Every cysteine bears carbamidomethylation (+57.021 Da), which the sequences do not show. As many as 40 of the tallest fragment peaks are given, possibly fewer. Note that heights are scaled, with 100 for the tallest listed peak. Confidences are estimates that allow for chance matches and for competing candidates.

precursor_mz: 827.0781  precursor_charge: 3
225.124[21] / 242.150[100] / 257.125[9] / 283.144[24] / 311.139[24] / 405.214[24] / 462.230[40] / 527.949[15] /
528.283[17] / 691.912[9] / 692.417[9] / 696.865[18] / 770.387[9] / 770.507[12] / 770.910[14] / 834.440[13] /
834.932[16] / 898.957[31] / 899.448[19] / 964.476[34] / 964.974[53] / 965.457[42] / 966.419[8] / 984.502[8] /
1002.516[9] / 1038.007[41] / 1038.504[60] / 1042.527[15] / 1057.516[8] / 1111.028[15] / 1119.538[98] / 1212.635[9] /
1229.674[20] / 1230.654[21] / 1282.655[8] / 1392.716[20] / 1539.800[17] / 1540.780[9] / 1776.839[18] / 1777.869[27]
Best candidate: LQYFMEQFYGIIRNVDSNNK [fairly confident]
Mods: none
Precursor mass error: +5.0 ppm
Explained intensity: 71%
Cleavages seen: 9 of 19
Measured neutral mass: 2478.212 Da
Order not fixed by the main ion series: L1-Q2, G10-D16, S17-K20
Ions assigned:
242.150	b2
1119.538	y18++
1038.504	y17++ isotope
964.974	y16++ isotope
1038.007	y17++
462.230	y4
964.476	y16++
898.957	y15++
311.139	int. YF
283.144	int. YF-CO
405.214	b3
225.124	b2-NH3
1229.674	y11
1392.716	y12
696.865	y12++
1539.800	y13
1111.028	y18-NH3++
1042.527	y9-NH3
834.440	y14++
1212.635	y11-NH3
770.387	y13++

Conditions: The specimen is from Homo sapiens. Conditions of this sample: strain: U2OS; treatment: untreated; time: 0 h; extract: His10-SUMO-2 conjugate purification (denaturing). Digestion protease: trypsin. Method used for fragmentation: HCD.